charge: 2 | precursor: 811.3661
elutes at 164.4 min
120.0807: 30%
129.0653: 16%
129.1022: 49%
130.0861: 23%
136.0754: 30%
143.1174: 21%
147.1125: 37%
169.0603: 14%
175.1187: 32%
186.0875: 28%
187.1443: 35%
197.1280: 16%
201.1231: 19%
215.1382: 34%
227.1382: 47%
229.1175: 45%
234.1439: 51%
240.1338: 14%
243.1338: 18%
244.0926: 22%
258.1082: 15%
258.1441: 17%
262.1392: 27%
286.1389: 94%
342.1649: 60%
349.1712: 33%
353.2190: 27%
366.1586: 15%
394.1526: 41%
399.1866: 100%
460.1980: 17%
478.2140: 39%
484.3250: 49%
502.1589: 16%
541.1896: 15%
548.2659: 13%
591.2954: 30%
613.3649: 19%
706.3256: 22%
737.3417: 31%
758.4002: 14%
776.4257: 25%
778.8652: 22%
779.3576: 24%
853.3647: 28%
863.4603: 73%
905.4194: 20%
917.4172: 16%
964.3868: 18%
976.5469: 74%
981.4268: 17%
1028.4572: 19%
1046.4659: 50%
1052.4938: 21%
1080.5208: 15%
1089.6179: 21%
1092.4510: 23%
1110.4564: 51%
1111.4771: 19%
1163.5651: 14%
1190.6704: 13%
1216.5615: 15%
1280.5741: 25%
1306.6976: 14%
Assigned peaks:
129.1022: y_1-H2O
130.0861: y_1-NH3
147.1125: y_1
227.1382: b_2
234.1439: y_2
286.1389: internal LDG
342.1649: b_3
349.1712: y_3
399.1866: b_4
460.1980: y_4-H2O
478.2140: y_4
591.2954: y_5
706.3256: y_6
853.3647: y_7
917.4172: y_8-CH4SO
964.3868: y_8-NH3
981.4268: y_8
1046.4659: y_9-CH4SO
1080.5208: b_10-CH4SO
1092.4510: y_9-H2O
1110.4564: y_9
1216.5615: y_11-CH4SO
1280.5741: y_11
Best candidate: (ac)-ALDGIEQM(ox)DIEDSK
Confidence in the match: 99%
Modified residues: acetylation on the N-terminus and oxidation on M8; Molecular formula: C66H108N16O29S; Precursor error: -0.8 ppm; Cleavages seen: 12 of 13; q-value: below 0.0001; Organism: Danio rerio

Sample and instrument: Source species: Danio rerio. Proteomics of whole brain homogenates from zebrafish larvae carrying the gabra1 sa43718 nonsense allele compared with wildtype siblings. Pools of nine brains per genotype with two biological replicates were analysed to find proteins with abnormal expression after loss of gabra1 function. Conditions of this sample: material: whole brain homogenate. Peptides were generated by digestion with trypsin. MS/MS acquired on Q Exactive.